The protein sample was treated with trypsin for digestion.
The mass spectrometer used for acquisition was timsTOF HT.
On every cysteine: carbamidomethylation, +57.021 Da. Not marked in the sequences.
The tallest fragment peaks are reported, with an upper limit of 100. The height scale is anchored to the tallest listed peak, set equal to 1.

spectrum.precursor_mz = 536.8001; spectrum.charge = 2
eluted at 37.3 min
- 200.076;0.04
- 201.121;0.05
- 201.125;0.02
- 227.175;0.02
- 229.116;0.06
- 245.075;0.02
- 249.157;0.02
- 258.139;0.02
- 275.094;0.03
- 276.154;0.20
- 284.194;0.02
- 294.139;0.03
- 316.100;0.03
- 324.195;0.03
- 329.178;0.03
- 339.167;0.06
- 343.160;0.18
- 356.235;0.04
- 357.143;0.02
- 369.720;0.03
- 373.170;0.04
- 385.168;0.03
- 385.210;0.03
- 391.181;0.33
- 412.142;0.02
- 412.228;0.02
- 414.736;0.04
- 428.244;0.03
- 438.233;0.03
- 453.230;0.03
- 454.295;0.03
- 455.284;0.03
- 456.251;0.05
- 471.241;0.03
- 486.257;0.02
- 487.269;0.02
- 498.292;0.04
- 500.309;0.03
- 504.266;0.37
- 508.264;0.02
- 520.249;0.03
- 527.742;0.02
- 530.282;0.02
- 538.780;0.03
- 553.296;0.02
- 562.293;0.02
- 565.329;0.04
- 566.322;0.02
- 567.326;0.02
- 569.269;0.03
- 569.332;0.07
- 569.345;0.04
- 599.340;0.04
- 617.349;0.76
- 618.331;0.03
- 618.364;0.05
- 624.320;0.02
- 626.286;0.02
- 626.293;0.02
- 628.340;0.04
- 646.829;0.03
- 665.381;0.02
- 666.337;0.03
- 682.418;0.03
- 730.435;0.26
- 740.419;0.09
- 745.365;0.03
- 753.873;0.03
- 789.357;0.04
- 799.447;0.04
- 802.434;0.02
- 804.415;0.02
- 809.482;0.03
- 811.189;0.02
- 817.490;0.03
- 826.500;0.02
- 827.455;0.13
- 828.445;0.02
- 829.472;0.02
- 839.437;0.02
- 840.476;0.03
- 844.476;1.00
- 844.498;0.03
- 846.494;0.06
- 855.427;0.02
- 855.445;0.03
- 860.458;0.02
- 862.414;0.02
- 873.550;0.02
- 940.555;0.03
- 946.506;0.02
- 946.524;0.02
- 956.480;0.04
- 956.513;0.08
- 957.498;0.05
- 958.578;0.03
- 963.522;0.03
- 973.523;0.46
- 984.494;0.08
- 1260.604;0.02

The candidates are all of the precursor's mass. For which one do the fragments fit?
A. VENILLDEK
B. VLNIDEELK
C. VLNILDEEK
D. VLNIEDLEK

Answer A: VENILLDEK. Totals of matched b and y ions: 13 for A, 2 for B, 3 for C and 5 for D.

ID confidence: 99%
Fragment assignments: 276.154 y2; 391.181 y3; 504.266 y4; 617.349 y5; 730.435 y6; 844.476 y7; 973.523 y8; 487.269 y8^2; 229.116 b2; 343.160 b3; 456.251 b4; 569.332 b5; 682.418 b6; 373.170 y3-H2O; 486.257 y4-H2O; 599.340 y5-H2O; 827.455 y7-NH3; 956.480 y8-NH3; 438.233 b4-H2O; 665.381 b6-NH3; 201.125 a2; 227.175 int. IL; 245.075 int. DE; 455.284 int. ILLD